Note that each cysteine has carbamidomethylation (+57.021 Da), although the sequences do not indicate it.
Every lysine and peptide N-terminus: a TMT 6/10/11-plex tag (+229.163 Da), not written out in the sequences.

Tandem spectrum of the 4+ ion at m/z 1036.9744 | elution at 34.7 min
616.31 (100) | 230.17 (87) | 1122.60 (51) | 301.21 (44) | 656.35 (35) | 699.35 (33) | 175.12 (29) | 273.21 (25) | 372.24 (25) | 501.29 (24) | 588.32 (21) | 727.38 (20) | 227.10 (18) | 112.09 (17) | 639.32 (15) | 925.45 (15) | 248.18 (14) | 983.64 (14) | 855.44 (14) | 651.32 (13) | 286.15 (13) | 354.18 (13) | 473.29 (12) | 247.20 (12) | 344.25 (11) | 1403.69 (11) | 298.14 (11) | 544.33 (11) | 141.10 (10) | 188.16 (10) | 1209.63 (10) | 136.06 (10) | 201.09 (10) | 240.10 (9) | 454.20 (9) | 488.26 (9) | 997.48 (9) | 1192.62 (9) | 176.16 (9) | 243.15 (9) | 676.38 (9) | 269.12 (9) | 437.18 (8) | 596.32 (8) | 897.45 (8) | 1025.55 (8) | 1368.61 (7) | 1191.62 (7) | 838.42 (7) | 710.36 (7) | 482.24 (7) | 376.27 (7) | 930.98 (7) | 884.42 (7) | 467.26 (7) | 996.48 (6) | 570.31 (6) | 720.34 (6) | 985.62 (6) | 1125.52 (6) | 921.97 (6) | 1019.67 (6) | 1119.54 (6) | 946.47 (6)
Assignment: AAEDM[+15.9949]PEAEQDLERPPT[+79.9663]PAGGRPDS[+79.9663]PGLQAPAGQQR
Conf.: very likely
Alternatives: -
Modified residues: oxidation on M5, phosphorylation on T17 and phosphorylation on S25 | Calculated mass: 4143.8561 Da | Mass error: +3.0 ppm | Share of listed intensity explained: 75% | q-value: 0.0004
Marked peaks:
175.12  y1
488.26  y4
656.35  y6
727.38  y7
855.44  y8
1025.55  y10
1122.60  y11
301.21  b1
372.24  b2
501.29  b3
616.31  b4
286.15  y2-NH3
639.32  y6-NH3
710.36  y7-NH3
838.42  y8-NH3
1191.62  y12-H3PO4
596.32  y12-H3PO4++
1403.69  y14-H3PO4
699.35  b5-CH4SO
925.45  b7-CH4SO
996.48  b8-CH4SO
1125.52  b9-CH4SO
1368.61  b11-CH4SO
273.21  a1
344.25  a2
473.29  a3
588.32  a4
201.09  internal AE
227.10  internal PE
298.14  internal PEA
354.18  internal PAGQ
467.26  internal PGLQA
482.24  internal PAGQQ
112.09  immonium R-NH3
230.17  intact tag
1192.62  y12-H3PO4 isotope

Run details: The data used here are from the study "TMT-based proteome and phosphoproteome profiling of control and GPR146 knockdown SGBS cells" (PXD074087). organism=Homo sapiens. Digested with trypsin. MS/MS on Orbitrap Fusion Lumos, fragmentation by HCD.